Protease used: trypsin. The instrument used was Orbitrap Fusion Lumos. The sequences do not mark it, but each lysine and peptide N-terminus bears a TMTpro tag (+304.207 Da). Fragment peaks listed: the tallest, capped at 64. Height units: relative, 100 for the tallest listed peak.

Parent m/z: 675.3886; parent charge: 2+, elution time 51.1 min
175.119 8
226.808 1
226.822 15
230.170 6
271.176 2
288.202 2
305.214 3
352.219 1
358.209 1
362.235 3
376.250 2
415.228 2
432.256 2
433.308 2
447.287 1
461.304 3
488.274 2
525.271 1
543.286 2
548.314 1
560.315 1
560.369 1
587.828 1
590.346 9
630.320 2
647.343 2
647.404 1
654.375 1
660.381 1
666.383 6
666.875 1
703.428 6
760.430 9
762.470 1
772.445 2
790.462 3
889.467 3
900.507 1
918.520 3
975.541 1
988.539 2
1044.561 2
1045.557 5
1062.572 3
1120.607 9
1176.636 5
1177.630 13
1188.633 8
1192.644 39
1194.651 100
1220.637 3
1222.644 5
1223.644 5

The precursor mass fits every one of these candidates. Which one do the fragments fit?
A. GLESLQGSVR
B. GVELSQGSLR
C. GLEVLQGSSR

GVELSQGSLR, choice B. b and y ions matched in the spectrum: 3 for A, 16 for B and 5 for C.

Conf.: 0.99
Marked peaks:
y1 175.119
y2-NH3 271.176
y2 288.202
intact tag 305.214
y3-NH3 358.209
b1 362.235
y4-NH3 415.228
y4 432.256
a2 433.308
b2 461.304
y5-NH3 543.286
y5 560.315
b3 590.346
y6-NH3 630.320
y6 647.343
prec-H2O²⁺ 666.383
prec-NH3²⁺ 666.875
b4 703.428
y7 760.430
a5 762.470
b5-H2O 772.445
b5 790.462
y8 889.467
b6-H2O 900.507
b6 918.520
b7 975.541
y9 988.539
b8-H2O 1044.561
b8 1062.572